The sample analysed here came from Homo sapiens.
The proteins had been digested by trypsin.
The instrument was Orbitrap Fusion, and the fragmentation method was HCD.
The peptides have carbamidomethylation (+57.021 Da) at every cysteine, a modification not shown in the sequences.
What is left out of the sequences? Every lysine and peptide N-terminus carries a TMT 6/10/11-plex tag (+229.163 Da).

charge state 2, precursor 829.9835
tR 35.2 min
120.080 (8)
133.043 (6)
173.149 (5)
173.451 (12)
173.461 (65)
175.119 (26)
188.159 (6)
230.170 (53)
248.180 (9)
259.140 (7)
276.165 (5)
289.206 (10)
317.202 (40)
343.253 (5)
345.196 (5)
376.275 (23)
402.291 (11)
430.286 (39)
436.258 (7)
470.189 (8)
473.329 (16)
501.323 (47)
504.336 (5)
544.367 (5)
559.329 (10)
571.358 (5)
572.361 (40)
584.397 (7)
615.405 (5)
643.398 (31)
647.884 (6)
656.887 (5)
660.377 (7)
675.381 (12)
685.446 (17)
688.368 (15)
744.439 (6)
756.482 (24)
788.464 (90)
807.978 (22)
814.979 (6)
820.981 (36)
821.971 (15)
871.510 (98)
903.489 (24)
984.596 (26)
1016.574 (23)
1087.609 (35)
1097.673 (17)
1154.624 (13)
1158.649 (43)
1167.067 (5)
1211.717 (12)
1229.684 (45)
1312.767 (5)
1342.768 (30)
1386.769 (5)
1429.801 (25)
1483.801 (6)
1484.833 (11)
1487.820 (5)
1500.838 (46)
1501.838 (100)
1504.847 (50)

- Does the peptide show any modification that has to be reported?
  Nope.

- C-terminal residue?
  R, arginine.

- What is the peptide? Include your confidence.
  SLAAALDILNTATR, high, 99%

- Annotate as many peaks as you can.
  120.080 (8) ?
133.043 (6) ?
173.149 (5) ?
173.451 (12) ?
173.461 (65) ?
175.119 (26) y1
188.159 (6) ?
230.170 (53) whole tag
248.180 (9) ?
259.140 (7) y2-17
276.165 (5) y2
289.206 (10) a1
317.202 (40) b1
343.253 (5) ?
345.196 (5) ?
376.275 (23) ?
402.291 (11) a2
430.286 (39) b2
436.258 (7) ?
470.189 (8) ?
473.329 (16) a3
501.323 (47) b3
504.336 (5) ?
544.367 (5) a4
559.329 (10) ?
571.358 (5) ?
572.361 (40) b4
584.397 (7) ?
615.405 (5) a5
643.398 (31) b5
647.884 (6) ?
656.887 (5) ?
660.377 (7) ?
675.381 (12) y6
685.446 (17) ?
688.368 (15) ?
744.439 (6) ?
756.482 (24) b6
788.464 (90) y7
807.978 (22) ?
814.979 (6) ?
820.981 (36) parent-18^2+
821.971 (15) ?
871.510 (98) b7
903.489 (24) y8
984.596 (26) b8
1016.574 (23) y9
1087.609 (35) y10
1097.673 (17) b9
1154.624 (13) ?
1158.649 (43) y11
1167.067 (5) ?
1211.717 (12) b10
1229.684 (45) y12
1312.767 (5) b11
1342.768 (30) y13
1386.769 (5) ?
1429.801 (25) ?
1483.801 (6) ?
1484.833 (11) ?
1487.820 (5) ?
1500.838 (46) ?
1501.838 (100) ?
1504.847 (50) ?

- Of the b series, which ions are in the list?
  b1, b2, b3, b4, b5, b6, b7, b8, b9, b10 and b11.

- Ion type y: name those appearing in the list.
  y1, y2, y6, y7, y8, y9, y10, y11, y12 and y13.

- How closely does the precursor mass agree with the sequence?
  -2.5 ppm, based on a calculated m/z of 829.9856.